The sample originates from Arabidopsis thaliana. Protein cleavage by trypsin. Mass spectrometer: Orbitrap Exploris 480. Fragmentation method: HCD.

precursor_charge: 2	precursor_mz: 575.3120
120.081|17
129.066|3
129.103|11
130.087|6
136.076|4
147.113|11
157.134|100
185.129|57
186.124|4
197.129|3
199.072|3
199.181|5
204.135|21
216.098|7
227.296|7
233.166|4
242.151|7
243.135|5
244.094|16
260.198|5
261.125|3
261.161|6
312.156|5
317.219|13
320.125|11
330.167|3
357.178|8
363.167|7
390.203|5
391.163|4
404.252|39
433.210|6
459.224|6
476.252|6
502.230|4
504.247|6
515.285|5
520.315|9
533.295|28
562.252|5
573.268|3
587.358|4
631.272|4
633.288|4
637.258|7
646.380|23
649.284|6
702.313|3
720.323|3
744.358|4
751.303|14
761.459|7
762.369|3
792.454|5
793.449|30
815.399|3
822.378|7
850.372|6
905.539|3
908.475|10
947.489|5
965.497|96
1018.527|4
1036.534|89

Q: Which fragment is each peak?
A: 147.11 = y1 +K; 204.14 = y2 +G; 317.22 = y3 +L; 404.25 = y4 +S; 533.30 = y5 +E; 646.38 = y6 +L; 793.45 = y7 +F; 908.48 = y8 +D; 965.50 = y9 +G; 1036.53 = y10 +A; 185.13 = b2 +IA; 242.15 = b3 +G; 357.18 = b4 +D; 504.25 = b5 +F; 129.10 = y1-H2O; 130.09 = y1-NH3; 186.12 = y2-H2O; 515.29 = y5-H2O; 947.49 = y9-H2O; 1018.53 = y10-H2O; 815.40 = b8-H2O; 157.13 = a2; 476.25 = a5; 129.07 = internal AG; 233.17 = internal FL-CO; 243.14 = internal LE; 244.09 = internal AGD; 261.16 = internal FL; 312.16 = internal LES-H2O; 320.13 = internal GDF; 330.17 = internal LES; 390.20 = internal FLE; 391.16 = internal AGDF; 433.21 = internal GDFL; 120.08 = immonium F

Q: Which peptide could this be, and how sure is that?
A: {"IAGDFLESLGK": "99%"}

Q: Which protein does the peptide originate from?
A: G patch domain-containing protein TGH (TGH, Q8GXN9), residues 759 to 769 (shared; other genes: 4).

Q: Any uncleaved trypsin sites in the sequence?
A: None were missed.